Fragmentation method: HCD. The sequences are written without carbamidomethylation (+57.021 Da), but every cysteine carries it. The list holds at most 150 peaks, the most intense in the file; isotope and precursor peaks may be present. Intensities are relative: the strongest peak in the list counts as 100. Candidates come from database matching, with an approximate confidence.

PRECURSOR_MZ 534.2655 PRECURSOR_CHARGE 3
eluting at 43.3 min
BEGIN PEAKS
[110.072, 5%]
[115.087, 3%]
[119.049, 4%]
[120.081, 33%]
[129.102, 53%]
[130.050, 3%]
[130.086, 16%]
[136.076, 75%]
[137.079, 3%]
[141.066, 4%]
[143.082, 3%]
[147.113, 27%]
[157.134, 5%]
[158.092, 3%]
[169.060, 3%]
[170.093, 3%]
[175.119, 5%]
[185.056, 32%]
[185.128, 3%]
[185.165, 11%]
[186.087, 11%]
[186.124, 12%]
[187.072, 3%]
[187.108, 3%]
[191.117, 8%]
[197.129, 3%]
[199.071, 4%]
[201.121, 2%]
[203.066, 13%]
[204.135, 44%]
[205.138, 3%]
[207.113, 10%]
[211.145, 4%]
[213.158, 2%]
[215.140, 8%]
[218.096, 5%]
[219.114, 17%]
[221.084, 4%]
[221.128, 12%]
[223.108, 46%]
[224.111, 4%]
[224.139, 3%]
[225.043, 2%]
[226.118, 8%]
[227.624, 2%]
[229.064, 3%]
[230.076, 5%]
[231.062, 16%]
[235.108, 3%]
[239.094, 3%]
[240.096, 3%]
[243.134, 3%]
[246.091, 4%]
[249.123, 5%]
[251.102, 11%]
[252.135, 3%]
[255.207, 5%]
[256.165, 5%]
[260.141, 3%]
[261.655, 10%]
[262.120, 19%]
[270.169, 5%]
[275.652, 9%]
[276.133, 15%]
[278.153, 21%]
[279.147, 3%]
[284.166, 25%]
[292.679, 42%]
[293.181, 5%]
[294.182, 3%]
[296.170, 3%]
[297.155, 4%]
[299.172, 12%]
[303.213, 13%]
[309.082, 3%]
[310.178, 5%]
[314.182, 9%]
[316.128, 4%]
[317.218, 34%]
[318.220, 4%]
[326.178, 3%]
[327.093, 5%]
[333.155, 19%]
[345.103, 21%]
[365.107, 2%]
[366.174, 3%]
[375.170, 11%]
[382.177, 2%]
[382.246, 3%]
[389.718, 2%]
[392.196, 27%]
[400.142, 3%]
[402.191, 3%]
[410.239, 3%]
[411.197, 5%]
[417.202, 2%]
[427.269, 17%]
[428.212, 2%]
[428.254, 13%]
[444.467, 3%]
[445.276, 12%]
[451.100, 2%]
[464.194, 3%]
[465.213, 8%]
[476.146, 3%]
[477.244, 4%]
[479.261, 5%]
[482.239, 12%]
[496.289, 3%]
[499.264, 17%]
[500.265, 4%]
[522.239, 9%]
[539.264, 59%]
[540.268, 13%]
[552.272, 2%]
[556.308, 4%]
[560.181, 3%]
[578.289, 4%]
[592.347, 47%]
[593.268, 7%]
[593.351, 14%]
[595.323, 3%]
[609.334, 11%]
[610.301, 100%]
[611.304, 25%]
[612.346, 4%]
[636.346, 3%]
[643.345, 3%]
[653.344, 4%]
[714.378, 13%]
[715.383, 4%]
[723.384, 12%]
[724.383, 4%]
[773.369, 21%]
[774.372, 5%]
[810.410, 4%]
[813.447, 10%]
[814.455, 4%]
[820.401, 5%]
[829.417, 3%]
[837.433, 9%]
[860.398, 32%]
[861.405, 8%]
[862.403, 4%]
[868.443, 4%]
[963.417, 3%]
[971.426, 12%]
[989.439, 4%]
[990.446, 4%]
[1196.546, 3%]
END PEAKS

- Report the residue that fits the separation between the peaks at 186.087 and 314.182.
  The gap comes to 128.095. The residue that fits is lysine (K), residue mass 128.095.

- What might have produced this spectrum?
  [+43.0058]-AAKNALESYAFNMK - 0.99

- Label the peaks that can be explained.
  * 120.081 = F immonium
* 129.102 = y1-H2O
* 130.086 = y1-NH3
* 136.076 = Y immonium
* 137.079 = Y immonium isotope
* 147.113 = y1
* 157.134 = int AL-CO
* 158.092 = a2
* 185.128 = int AL
* 186.087 = b2
* 191.117 = int AF-CO
* 207.113 = int YA-CO
* 215.140 = int LE-CO
* 218.096 = int NM-CO
* 219.114 = int AF
* 223.108 = int SY-CO
* 224.111 = int SY-CO isotope
* 235.108 = int YA
* 243.134 = int LE
* 246.091 = int NM
* 251.102 = int SY
* 260.141 = y2-H2O
* 262.120 = int FN
* 278.153 = y2
* 296.170 = b3-H2O
* 297.155 = b3-NH3
* 299.172 = int NAL
* 314.182 = b3
* 333.155 = int AFN
* 375.170 = y3-NH3
* 382.177 = int YAF
* 392.196 = y3
* 411.197 = b4-NH3
* 427.269 = int KNAL
* 428.212 = int NALE
* 464.194 = int AFNM
* 482.239 = b5-NH3
* 499.264 = b5
* 500.265 = b5 isotope
* 522.239 = y4-NH3
* 539.264 = y4
* 540.268 = y4 isotope
* 595.323 = b6-NH3
* 610.301 = y5
* 611.304 = y5 isotope
* 612.346 = b6
* 723.384 = b7-H2O
* 724.383 = b7-H2O isotope
* 773.369 = y6
* 774.372 = y6 isotope
* 810.410 = b8-H2O
* 860.398 = y7
* 861.405 = y7 isotope
* 862.403 = y7 2nd isotope
* 971.426 = y8-H2O
* 989.439 = y8
* 990.446 = y8 isotope